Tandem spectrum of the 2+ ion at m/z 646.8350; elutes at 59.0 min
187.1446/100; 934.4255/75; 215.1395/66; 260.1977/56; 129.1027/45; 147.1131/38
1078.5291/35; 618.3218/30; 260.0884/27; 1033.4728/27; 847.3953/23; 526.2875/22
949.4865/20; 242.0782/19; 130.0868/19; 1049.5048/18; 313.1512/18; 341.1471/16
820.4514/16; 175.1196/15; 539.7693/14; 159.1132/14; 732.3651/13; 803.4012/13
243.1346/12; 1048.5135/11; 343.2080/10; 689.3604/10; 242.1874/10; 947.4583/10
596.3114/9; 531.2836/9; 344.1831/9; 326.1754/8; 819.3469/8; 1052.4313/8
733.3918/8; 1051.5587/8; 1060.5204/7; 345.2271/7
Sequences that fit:
* TLEESKETDIK (prob. 99%)
PTMs: none
Precursor mass error: +3.6 ppm
Cleavages seen: 6 of 10
Protein match: E3 ubiquitin-protein ligase HUWE1 (Huwe1, Q7TMY8)
Taxon: Mus musculus
Measured neutral mass: 1291.655 Da
Order not fixed by the main ion series: S5-D9
Ions assigned:
147.1131	y1
260.1977	y2
820.4514	y7
949.4865	y8
1078.5291	y9
539.7693	y9^2
596.3114	y10^2
215.1395	b2
344.1831	b3
1033.4728	b9
129.1027	y1-H2O
130.0868	y1-NH3
242.1874	y2-H2O
1060.5204	y9-H2O
326.1754	b3-H2O
187.1446	a2
243.1346	int LE
Probable co-eluting peptide: GDSVSDNGSEAVR [z=2] - y1 175.1196, b3 260.0884, y3 345.2271, y6 618.3218, y7 732.3651, y8 847.3953, y9 934.4255

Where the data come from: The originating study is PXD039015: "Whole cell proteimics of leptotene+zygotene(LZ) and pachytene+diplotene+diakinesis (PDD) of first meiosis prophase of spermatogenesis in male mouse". Species sampled: Mus musculus. Peptides were produced with trypsin as the protease. Instrument = Q Exactive Plus; fragmentation = HCD.